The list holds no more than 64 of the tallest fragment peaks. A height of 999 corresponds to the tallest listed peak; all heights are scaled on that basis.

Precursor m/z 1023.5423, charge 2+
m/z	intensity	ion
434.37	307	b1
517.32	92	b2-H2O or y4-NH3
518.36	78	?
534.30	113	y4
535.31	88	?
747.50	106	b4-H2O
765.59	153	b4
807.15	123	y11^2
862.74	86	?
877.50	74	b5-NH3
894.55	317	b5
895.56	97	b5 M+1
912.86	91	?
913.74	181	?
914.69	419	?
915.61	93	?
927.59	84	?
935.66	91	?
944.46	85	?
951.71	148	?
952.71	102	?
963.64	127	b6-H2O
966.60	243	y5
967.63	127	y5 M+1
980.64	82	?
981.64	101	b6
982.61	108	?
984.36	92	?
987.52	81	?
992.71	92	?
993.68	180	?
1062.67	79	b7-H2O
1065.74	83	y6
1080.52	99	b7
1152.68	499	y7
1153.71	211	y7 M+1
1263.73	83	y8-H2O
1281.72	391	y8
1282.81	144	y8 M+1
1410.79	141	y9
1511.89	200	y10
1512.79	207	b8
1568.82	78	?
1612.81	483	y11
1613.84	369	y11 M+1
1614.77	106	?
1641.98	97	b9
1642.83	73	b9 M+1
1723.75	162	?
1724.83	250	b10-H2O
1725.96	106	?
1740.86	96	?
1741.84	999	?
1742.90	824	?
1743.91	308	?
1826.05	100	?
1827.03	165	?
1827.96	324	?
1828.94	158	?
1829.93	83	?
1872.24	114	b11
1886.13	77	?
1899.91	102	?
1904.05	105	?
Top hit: (+304.21)-ETTEESVK(+304.21)ETER - 99%
Mods: an iTRAQ 8-plex tag on the N-terminus and an iTRAQ 8-plex tag on K8
Explained intensity: 48%
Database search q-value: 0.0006
Protein: Guanine deaminase (Gda, Q9WTT6)
Location: 182-193

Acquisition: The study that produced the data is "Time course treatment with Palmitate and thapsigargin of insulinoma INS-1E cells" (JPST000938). The biological source of the sample is Rattus rattus. Digested with trypsin. Acquisition details: instrument LTQ Orbitrap Velos, fragmentation CID. The fragment scans are low resolution (about ±0.5 m/z).